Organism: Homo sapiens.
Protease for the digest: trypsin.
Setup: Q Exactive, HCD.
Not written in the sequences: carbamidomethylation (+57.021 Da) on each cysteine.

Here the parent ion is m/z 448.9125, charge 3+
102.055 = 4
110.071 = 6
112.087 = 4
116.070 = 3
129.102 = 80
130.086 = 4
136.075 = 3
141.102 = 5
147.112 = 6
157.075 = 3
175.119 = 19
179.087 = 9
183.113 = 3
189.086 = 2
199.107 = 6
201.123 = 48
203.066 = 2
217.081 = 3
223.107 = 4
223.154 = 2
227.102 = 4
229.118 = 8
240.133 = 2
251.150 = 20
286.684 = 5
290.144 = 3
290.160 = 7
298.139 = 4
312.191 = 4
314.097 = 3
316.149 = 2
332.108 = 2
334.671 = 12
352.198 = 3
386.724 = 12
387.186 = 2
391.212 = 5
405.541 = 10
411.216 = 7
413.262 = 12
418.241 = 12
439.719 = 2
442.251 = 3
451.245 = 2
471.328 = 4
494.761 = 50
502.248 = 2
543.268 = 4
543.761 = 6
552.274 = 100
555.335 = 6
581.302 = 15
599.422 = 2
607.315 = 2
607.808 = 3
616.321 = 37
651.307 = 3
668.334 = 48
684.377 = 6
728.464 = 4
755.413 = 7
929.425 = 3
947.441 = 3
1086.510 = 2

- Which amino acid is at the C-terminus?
  Arginine, symbol R.

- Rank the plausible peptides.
  LKDSEAELQRR
Chance of being right: 99%
Could also be: n/a

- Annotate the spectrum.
  m/z 175.12: y1
m/z 286.68: y4(2+)
m/z 386.72: y6(2+)
m/z 451.25: y7(2+)
m/z 494.76: y8(2+)
m/z 552.27: y9(2+)
m/z 616.32: y10(2+)
m/z 411.22: y10(3+)
m/z 387.19: b7(2+)
m/z 442.25: y3-NH3
m/z 555.34: y4-NH3
m/z 684.38: y5-NH3
m/z 755.41: y6-NH3
m/z 1086.51: y9-NH3
m/z 543.27: y9-H2O(2+)
m/z 543.76: y9-NH3(2+)
m/z 607.32: y10-H2O(2+)
m/z 607.81: y10-NH3(2+)
m/z 314.10: int. DSE-H2O
m/z 332.11: int. DSE
m/z 102.06: E immonium
m/z 112.09: R-NH3 immonium